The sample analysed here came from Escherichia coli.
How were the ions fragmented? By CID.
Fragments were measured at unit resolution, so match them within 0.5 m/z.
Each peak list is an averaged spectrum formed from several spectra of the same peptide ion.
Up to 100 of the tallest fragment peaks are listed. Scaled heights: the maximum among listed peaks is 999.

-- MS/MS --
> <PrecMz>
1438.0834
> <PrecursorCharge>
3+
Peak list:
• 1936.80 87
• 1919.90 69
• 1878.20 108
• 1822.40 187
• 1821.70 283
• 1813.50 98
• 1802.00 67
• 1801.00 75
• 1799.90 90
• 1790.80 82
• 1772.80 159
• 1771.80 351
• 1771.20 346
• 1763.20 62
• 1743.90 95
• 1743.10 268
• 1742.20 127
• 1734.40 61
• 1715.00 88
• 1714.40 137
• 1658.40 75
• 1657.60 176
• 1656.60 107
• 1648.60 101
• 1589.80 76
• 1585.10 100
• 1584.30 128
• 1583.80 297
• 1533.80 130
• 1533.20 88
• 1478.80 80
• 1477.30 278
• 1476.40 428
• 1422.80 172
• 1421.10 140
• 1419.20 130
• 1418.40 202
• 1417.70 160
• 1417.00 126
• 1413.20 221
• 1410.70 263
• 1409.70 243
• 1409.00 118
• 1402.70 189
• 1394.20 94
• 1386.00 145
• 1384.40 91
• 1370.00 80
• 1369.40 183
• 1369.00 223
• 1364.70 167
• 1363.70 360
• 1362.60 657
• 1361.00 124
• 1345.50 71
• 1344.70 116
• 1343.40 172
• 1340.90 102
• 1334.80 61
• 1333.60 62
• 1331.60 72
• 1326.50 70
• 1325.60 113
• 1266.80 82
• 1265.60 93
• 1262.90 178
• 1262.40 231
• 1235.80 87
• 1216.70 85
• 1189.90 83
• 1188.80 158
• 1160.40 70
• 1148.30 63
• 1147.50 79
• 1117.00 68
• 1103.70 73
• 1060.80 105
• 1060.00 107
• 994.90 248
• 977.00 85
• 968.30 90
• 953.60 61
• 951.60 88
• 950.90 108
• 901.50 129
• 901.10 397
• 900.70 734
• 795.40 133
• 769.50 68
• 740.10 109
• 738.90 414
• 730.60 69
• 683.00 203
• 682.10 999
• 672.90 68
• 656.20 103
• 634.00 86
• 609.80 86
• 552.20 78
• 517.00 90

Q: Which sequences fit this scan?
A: LTVEDLTGGNFTITNGGVFGSLMSTPIINPPQSAILGMHAIK
Posterior probability: 0.98

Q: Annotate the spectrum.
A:
m/z 656.20: y6
m/z 769.50: y7
m/z 953.60: y9
m/z 1265.60: y12
m/z 682.10: y13²⁺
m/z 1589.80: y15
m/z 795.40: y15²⁺
m/z 1799.90: y17
m/z 900.70: y17²⁺
m/z 1117.00: y21²⁺
m/z 1160.40: y22²⁺
m/z 1188.80: y23²⁺
m/z 1262.40: y24²⁺
m/z 1369.00: y27²⁺
m/z 1476.40: y29²⁺
m/z 1533.20: y30²⁺
m/z 1583.80: y31²⁺
m/z 1771.20: y35²⁺
m/z 1821.70: y36²⁺
m/z 1878.20: y37²⁺
m/z 1147.50: b11
m/z 1936.80: b19
m/z 1919.90: b19-NH3
m/z 1409.70: b28-H2O²⁺
m/z 738.90: y14²⁺ or y21-H2O³⁺
m/z 1344.70: b13-NH3 or y13-H2O
m/z 1362.60: y13 or b27²⁺
m/z 1148.30: b11 isotope
m/z 1801.00: y17 isotope